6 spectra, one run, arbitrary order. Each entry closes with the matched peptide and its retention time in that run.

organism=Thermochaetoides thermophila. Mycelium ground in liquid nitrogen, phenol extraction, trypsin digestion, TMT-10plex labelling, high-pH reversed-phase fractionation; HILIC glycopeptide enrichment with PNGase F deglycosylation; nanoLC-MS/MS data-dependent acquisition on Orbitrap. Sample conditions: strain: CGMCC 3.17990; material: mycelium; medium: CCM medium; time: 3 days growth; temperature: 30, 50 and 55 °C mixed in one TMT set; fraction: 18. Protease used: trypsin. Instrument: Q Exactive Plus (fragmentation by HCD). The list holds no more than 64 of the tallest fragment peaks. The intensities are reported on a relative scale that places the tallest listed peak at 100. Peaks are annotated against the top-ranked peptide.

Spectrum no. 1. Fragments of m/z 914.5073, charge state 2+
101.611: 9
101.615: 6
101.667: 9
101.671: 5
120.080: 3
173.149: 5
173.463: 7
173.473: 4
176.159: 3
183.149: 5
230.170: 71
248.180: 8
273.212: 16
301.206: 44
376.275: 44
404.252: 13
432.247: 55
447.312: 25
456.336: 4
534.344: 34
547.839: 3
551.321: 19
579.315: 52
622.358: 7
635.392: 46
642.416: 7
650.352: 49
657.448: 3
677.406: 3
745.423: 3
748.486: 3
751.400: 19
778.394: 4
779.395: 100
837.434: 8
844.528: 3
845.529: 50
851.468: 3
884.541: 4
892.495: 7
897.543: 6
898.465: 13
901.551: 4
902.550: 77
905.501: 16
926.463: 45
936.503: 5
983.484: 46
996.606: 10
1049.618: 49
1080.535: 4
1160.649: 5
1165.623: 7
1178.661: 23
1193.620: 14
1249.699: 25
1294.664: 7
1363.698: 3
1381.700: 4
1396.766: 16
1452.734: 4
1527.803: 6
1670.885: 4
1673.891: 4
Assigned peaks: [(120.080, "imm(F)"), (230.170, "cleaved tag"), (273.212, "a1"), (301.206, "b1"), (376.275, "y1"), (404.252, "a2"), (432.247, "b2"), (447.312, "y2"), (534.344, "y3"), (551.321, "a3"), (579.315, "b3"), (622.358, "a4"), (635.392, "y4"), (650.352, "b4"), (751.400, "a5"), (779.395, "b5"), (845.529, "y6"), (884.541, "y7-H2O"), (898.465, "a6"), (902.550, "y7"), (905.501, "precursor-H2O^2+"), (926.463, "b6"), (983.484, "b7"), (1049.618, "y8"), (1080.535, "b8"), (1160.649, "y9-H2O"), (1165.623, "a9"), (1178.661, "y9"), (1193.620, "b9"), (1249.699, "y10"), (1294.664, "b10"), (1363.698, "b11-H2O"), (1381.700, "b11"), (1396.766, "y11"), (1452.734, "b12"), (1527.803, "y12")]
Suggested sequence: [TMT6plex]-AMFAEFGPITSAK[TMT6plex] [99%]
tR = 30.9 min

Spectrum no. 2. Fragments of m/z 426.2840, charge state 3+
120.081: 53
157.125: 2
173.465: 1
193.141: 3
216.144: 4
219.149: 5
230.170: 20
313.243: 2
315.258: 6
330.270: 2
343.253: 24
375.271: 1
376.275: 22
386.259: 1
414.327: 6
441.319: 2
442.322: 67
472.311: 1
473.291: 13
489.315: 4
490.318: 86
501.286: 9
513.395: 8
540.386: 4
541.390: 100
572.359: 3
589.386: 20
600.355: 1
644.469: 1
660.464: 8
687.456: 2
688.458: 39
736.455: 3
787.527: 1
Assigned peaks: [(120.081, "imm(F)"), (230.170, "cleaved tag"), (315.258, "a1"), (343.253, "b1"), (376.275, "y1"), (414.327, "a2"), (442.322, "b2"), (472.311, "y2-H2O"), (473.291, "y2-NH3"), (490.318, "y2"), (513.395, "a3"), (541.390, "b3"), (572.359, "y3-NH3"), (589.386, "y3"), (660.464, "a4"), (688.458, "b4"), (736.455, "y4"), (787.527, "b5")]
Suggested sequence: [TMT6plex]-LVVFVNK[TMT6plex] [99%]
tR = 27.1 min

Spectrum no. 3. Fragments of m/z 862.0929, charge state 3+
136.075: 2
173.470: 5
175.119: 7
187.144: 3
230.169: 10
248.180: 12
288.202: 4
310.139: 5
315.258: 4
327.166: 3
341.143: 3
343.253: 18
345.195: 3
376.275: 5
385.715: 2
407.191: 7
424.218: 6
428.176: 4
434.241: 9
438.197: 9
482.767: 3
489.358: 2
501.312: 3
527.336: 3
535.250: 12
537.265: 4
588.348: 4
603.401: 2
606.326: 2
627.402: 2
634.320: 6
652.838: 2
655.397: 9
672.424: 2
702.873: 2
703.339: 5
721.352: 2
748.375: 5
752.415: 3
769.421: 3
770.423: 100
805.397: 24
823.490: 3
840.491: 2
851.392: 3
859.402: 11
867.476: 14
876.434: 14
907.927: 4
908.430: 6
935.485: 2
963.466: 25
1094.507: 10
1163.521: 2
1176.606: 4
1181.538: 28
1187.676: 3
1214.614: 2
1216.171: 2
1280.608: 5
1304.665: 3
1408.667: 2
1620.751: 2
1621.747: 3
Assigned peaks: [(175.119, "y1"), (230.169, "cleaved tag"), (288.202, "y2"), (310.139, "DPP internal"), (315.258, "a1"), (341.143, "QDP internal"), (343.253, "b1"), (407.191, "DPPP internal"), (428.176, "PSQD internal"), (438.197, "QDPP internal"), (501.312, "y4"), (527.336, "b3"), (535.250, "PPPDQ internal"), (537.265, "PPDQV internal"), (588.348, "y5"), (627.402, "a4"), (634.320, "PPPDQV internal"), (655.397, "b4"), (748.375, "y6"), (752.415, "b5-H2O"), (770.423, "b5"), (805.397, "y7"), (859.402, "y16^2+"), (867.476, "b6"), (876.434, "y8"), (907.927, "y17^2+"), (908.430, "y17^2+ isotope"), (963.466, "y9"), (1094.507, "y10"), (1163.521, "y11-H2O"), (1176.606, "b9"), (1181.538, "y11"), (1280.608, "y12"), (1304.665, "b10"), (1408.667, "y13"), (1620.751, "y15"), (1621.747, "y15 isotope")]
Suggested sequence: [TMT6plex]-LPSQDPPPDQVSMSAGC[Carbamidomethyl]SNVLR [99%]
tR = 21.3 min

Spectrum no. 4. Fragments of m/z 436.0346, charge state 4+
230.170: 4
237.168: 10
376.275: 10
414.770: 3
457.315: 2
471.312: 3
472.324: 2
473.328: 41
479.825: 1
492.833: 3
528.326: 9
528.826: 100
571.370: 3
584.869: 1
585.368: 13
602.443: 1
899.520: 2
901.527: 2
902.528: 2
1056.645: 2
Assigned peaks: [(230.170, "cleaved tag"), (237.168, "y2^2+"), (376.275, "y1"), (414.770, "b4^2+"), (471.312, "b5^2+"), (473.328, "y2"), (528.826, "b6^2+"), (585.368, "b7^2+"), (1056.645, "b6")]
Suggested sequence: [TMT6plex]-K[TMT6plex]GPSLDIVPK[TMT6plex] [99%]
tR = 19.9 min

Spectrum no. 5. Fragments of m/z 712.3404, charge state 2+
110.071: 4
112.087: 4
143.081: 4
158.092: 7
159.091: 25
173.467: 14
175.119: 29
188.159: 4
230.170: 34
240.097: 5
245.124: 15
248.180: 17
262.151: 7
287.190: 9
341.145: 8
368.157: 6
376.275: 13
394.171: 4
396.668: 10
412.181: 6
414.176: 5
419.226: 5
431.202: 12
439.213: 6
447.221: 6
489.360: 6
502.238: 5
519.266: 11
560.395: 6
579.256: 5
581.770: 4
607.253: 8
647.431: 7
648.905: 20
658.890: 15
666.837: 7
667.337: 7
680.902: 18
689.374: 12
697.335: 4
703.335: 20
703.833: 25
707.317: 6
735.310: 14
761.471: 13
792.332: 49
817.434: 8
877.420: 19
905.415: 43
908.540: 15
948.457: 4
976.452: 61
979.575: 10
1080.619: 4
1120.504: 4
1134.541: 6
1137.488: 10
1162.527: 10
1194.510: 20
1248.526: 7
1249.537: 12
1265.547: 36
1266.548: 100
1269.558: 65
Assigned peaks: [(112.087, "imm(R-NH3)"), (158.092, "y1-NH3"), (159.091, "imm(W)"), (175.119, "y1"), (230.170, "cleaved tag"), (245.124, "y2-NH3"), (262.151, "y2"), (287.190, "b1"), (419.226, "a2"), (431.202, "y3-NH3"), (447.221, "b2"), (502.238, "y4-NH3"), (519.266, "y4"), (579.256, "a3"), (607.253, "b3"), (689.374, "y6"), (703.335, "precursor-H2O^2+"), (703.833, "precursor-NH3^2+"), (707.317, "a4"), (735.310, "b4"), (792.332, "b5"), (817.434, "y7"), (877.420, "a6"), (905.415, "b6"), (948.457, "a7"), (976.452, "b7"), (1134.541, "a8"), (1137.488, "y9"), (1162.527, "b8")]
Suggested sequence: [TMT6plex]-GC[Carbamidomethyl]C[Carbamidomethyl]QGIAWSR [99%]
tR = 16.1 min

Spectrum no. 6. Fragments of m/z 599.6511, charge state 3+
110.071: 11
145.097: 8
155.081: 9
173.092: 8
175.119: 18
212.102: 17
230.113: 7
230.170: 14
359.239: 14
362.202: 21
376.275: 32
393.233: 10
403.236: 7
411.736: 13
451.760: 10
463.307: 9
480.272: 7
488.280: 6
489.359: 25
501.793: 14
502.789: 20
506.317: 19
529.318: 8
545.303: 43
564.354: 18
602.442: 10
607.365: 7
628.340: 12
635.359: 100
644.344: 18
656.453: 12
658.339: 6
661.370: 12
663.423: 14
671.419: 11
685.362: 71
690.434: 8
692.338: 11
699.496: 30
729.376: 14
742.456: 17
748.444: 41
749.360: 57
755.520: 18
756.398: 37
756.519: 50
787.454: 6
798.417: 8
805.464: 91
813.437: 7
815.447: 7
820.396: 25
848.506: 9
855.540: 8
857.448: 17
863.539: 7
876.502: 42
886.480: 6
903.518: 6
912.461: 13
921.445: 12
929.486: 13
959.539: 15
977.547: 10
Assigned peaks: [(145.097, "AT-CO internal"), (155.081, "AT-H2O internal"), (173.092, "AT internal"), (175.119, "y1"), (212.102, "GAT-H2O internal"), (230.113, "GAT internal"), (230.170, "cleaved tag"), (359.239, "y3"), (393.233, "b1"), (488.280, "y4"), (506.317, "b2"), (545.303, "y5"), (607.365, "a3"), (628.340, "y6-CH4SO"), (635.359, "b3"), (685.362, "y7-CH4SO"), (692.338, "y6"), (748.444, "b4"), (749.360, "y7"), (756.398, "y8-CH4SO"), (787.454, "b5-H2O"), (805.464, "b5"), (820.396, "y8"), (848.506, "a6"), (857.448, "y9-CH4SO"), (876.502, "b6"), (921.445, "y9"), (959.539, "b7-H2O"), (977.547, "b7")]
Suggested sequence: [TMT6plex]-YLELGATAGM[Oxidation]GEALR [99%]
tR = 23.9 min